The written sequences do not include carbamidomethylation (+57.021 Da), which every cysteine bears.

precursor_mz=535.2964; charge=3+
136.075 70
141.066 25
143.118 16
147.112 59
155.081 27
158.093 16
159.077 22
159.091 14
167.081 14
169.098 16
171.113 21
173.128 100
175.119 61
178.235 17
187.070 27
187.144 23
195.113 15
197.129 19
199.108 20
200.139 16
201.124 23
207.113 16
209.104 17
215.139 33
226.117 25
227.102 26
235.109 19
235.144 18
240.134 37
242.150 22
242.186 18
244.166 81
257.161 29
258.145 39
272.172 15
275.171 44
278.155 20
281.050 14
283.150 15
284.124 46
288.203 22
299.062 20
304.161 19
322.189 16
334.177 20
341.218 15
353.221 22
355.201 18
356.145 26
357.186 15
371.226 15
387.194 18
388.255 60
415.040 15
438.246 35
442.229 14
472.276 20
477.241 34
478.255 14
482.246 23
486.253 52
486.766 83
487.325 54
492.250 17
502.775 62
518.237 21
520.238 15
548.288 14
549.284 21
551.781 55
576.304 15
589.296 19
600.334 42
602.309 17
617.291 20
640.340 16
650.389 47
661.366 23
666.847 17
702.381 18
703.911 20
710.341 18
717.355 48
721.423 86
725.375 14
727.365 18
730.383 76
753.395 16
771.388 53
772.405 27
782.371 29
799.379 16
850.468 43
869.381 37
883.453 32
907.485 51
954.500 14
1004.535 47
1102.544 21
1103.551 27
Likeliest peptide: LKETQPGEAYVIQK, probability 99%
Elemental formula: C72H118N18O23
Calculated mass: 1602.8617 Da
Matched intensity: 36%
Bond coverage: 12 of 13
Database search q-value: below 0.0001
Protein's organism: Mus musculus
What each peak is: 147.112 [y1 +K] | 275.171 [y2 +Q] | 388.255 [y3 +I] | 487.325 [y4 +V] | 244.166 [y4(2+)] | 650.389 [y5 +Y] | 721.423 [y6 +A] | 850.468 [y7 +E] | 907.485 [y8 +G] | 1004.535 [y9 +P] | 502.775 [y9(2+)] | 242.186 [b2 +LK] | 371.226 [b3 +E] | 472.276 [b4 +T] | 600.334 [b5 +Q] | 883.453 [b8 +PGE] | 442.229 [b8(2+)] | 954.500 [b9 +A] | 257.161 [y2-H2O] | 258.145 [y2-NH3] | 353.221 [b3-H2O] | 284.124 [internal PGE] | 334.177 [internal AYV] | 341.218 [internal VIQ] | 617.291 [internal PGEAYV] | 136.075 [imm Y]

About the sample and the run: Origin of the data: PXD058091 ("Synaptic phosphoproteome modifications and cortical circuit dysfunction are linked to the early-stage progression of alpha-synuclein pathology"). The sample analysed here came from Mus musculus. The sample: strain: C57; material: sensorimotor cortex homogenate; treatment: monomeric alpha-synuclein (control); time: 3 months post-injection; extract: phosphopeptide enrichment (PolyMAC). Protease: trypsin. Note that the data were acquired on Orbitrap Fusion Lumos with HCD fragmentation.